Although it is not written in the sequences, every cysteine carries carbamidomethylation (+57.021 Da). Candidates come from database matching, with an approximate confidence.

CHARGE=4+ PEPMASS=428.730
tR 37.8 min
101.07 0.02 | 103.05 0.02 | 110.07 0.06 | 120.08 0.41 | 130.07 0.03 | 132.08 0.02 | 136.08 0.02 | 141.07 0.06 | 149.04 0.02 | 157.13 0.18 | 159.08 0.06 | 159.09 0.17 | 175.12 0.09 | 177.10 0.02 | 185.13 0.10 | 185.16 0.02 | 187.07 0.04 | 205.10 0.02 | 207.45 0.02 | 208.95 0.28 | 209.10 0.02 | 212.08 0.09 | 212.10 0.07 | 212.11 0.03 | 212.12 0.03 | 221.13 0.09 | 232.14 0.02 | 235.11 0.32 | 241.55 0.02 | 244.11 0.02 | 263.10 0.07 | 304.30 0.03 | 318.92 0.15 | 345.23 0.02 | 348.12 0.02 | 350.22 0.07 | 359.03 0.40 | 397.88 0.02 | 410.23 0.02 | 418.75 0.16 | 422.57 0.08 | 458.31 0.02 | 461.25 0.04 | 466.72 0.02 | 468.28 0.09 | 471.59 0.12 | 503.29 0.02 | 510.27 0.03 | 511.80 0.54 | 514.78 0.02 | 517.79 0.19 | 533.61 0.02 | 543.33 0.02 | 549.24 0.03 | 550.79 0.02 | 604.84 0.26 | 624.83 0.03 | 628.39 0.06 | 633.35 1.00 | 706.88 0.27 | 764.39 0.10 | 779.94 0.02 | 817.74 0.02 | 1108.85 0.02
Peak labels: 110.07 [immonium H]; 120.08 [immonium F]; 157.13 [a2+]; 159.08 [int AD-CO]; 159.09 [immonium W]; 175.12 [y1+]; 177.10 [int FG-CO]; 185.13 [b2+]; 187.07 [int AD]; 205.10 [int FG]; 209.10 [int HA]; 235.11 [int DF-CO]; 244.11 [int GW]; 263.10 [int DF]; 350.22 [y6++]; 410.23 [y7-NH3++]; 418.75 [y7++]; 422.57 [y11+++]; 468.28 [y8++]; 471.59 [y12+++]; 511.80 [y9++]; 533.61 [y14+++]; 604.84 [y10++]; 624.83 [y11-NH3++]; 628.39 [y5+]; 633.35 [y11++]; 706.88 [y12++]; 764.39 [y13++]
ID: IADFGWSVHAPSLRR
Confidence in the match: 0.99
Modifications: none; Calculated monoisotopic mass: 1710.8954 Da; Explained intensity: 69%; Backbone bonds with an ion: 11 of 14; Observed mass: 1710.891 Da

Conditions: Species of origin: Homo sapiens. Recorded for this sample: strain: U2OS; material: cells; method: Q Exactive HF; fraction: F6. Digest: trypsin. MS2 fragmentation method: HCD.